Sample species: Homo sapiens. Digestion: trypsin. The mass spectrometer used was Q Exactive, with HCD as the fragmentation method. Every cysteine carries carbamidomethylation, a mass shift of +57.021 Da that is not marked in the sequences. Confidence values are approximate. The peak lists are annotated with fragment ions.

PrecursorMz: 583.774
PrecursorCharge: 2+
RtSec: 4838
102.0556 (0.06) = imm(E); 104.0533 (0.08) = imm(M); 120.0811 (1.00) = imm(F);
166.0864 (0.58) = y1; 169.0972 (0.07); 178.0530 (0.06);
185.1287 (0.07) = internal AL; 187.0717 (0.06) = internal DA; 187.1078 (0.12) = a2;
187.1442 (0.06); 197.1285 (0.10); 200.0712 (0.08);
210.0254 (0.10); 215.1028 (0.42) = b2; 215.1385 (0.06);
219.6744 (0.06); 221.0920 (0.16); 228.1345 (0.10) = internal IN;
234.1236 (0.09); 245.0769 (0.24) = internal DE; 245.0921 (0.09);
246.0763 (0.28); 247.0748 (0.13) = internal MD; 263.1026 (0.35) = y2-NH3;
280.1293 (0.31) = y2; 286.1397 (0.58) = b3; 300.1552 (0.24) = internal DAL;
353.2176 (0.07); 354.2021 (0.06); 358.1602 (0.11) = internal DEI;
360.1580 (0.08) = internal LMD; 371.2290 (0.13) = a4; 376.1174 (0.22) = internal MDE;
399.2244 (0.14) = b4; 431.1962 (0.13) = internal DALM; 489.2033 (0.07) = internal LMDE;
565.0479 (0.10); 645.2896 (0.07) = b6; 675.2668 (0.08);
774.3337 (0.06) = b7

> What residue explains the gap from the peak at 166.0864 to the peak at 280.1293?
The peaks are 114.0429 apart, matching asparagine (N) with residue mass 114.0429.

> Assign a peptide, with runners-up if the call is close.
VDALMDEINF
Probability correct: 99%

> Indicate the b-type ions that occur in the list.
b2, b3, b4, b6 and b7.

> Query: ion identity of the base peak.
You are looking at imm(F) at m/z 120.0811, which corresponds to the immonium ion of phenylalanine.

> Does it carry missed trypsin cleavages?
Count: 0.

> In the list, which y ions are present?
y1 and y2.